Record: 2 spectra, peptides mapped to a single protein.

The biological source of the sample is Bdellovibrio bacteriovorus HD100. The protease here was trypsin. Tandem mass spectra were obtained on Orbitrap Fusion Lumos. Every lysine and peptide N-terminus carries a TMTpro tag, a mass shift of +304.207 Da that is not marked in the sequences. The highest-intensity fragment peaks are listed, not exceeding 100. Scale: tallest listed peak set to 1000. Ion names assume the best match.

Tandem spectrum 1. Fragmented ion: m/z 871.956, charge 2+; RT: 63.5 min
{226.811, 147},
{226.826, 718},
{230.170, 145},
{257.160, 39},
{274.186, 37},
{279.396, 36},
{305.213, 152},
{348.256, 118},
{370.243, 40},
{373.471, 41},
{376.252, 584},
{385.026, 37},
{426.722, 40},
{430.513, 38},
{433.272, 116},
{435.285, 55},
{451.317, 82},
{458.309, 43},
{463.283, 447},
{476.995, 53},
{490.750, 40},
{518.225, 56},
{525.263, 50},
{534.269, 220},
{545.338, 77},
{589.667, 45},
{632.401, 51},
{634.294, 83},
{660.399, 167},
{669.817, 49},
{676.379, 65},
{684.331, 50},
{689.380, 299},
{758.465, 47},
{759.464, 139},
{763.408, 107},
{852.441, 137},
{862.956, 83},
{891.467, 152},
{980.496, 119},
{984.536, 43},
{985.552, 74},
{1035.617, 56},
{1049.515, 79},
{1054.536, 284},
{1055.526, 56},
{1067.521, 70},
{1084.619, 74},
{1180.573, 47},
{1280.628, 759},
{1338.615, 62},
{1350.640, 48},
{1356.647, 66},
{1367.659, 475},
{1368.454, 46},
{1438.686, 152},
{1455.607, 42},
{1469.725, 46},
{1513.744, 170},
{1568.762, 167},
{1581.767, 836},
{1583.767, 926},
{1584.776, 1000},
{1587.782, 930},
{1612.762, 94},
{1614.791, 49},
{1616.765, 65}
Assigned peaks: y2 +VR at 274.19, y4 +AL at 458.31, y5 +S at 545.34, y6 +M at 676.38, y7 +S at 763.41, y8 +Q at 891.47, y9 +Y at 1054.54, y11 +PE at 1280.63, y12 +S at 1367.66, y12++ at 684.33, b1 +A at 376.25, b2 +S at 463.28, b4 +PE at 689.38, b5 +Y at 852.44, b6 +Q at 980.50, b7 +S at 1067.52, b10 +MSA at 1356.65, b11 +L at 1469.73, y2-NH3 at 257.16, y3-NH3 at 370.24, y12-NH3 at 1350.64, b7-H2O at 1049.52, b8-H2O at 1180.57, b10-H2O at 1338.62, a1 at 348.26, a2 at 435.29, prec-H2O++ at 862.96, internal PEYQ at 518.23, cleaved tag at 305.21
Sequence: ASPEYQSMSALVR
P(correct): 99%
Apparently also in the isolation window: QNIVLYEEK (2+, m/z 872.51): y1 at 451.32, b3 at 660.40, b4 at 759.46, y5 at 985.55, b6 at 1035.62, y6 at 1084.62

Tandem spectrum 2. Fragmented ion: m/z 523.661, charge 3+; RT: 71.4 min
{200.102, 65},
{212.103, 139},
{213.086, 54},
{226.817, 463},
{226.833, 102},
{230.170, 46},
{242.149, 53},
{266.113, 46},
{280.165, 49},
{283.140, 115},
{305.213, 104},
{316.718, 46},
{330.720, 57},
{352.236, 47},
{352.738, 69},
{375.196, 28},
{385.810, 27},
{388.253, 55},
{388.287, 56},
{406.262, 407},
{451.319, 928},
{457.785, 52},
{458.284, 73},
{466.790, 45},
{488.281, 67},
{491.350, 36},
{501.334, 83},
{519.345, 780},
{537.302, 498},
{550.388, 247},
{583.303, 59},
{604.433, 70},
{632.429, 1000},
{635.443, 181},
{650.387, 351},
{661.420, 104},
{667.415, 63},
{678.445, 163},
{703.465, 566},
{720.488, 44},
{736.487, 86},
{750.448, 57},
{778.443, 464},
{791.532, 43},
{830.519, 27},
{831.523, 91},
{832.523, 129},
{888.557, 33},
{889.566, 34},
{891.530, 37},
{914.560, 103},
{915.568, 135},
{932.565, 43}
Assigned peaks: y1 +K at 451.32, y2 +V at 550.39, y3 +Q at 678.45, y4 +I at 791.53, b1 +T at 406.26, b2 +M at 537.30, b3 +L at 650.39, b4 +Q at 778.44, b5 +I at 891.53, y3-NH3 at 661.42, a4 at 750.45, cleaved tag at 305.21
Sequence: TMLQIQVK
P(correct): 99%

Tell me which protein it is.
Sensory/regulatory protein RpfC (Bd3430, Q6MHV5).

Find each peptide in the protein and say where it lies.
ASPEYQSMSALVR (105-117), TMLQIQVK (383-390).

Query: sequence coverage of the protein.
Together they cover 21 out of 734 residues (3%).